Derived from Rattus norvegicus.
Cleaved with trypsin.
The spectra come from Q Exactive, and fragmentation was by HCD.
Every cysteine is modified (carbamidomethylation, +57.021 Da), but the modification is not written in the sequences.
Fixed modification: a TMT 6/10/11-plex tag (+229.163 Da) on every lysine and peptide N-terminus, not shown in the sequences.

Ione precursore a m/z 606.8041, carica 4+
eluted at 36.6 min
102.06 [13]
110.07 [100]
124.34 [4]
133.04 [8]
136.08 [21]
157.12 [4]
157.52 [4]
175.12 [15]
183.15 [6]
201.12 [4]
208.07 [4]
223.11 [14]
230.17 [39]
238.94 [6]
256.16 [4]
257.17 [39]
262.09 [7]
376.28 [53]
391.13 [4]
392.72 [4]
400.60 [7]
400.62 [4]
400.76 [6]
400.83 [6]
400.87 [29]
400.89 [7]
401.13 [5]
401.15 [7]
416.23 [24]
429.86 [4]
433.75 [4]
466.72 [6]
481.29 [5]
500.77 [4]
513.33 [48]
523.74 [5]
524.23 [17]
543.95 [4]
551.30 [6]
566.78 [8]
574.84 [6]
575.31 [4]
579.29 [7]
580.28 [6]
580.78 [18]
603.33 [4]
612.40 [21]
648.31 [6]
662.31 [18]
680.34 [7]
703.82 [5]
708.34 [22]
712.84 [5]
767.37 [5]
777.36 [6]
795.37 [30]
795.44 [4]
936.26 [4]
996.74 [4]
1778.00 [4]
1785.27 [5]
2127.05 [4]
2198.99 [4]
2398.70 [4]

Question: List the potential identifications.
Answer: {"ADYESHN(+0.98)LYTCEVVHK": "95%"}

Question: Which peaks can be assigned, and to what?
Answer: 376.28 -> y1, 513.33 -> y2, 257.17 -> y2++, 612.40 -> y3, 500.77 -> y6++, 551.30 -> y7++, 543.95 -> y11+++, 416.23 -> b2, 579.29 -> b3, 708.34 -> b4, 795.37 -> b5, 466.72 -> b6++, 524.23 -> b7++, 580.78 -> b8++, 662.31 -> b9++, 712.84 -> b10++, 777.36 -> b5-H2O, 703.82 -> b10-H2O++, 680.34 -> a4, 767.37 -> a5, 262.09 -> internal TC, 391.13 -> internal TCE, 102.06 -> Imm-E, 110.07 -> Imm-H, 133.04 -> Imm-C(cam), 136.08 -> Imm-Y, 230.17 -> tag ion

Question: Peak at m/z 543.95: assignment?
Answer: m/z 543.95 = y11+++; the last 11 residues (HNLYTCEVVHK), charge 3+.

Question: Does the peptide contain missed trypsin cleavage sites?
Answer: None.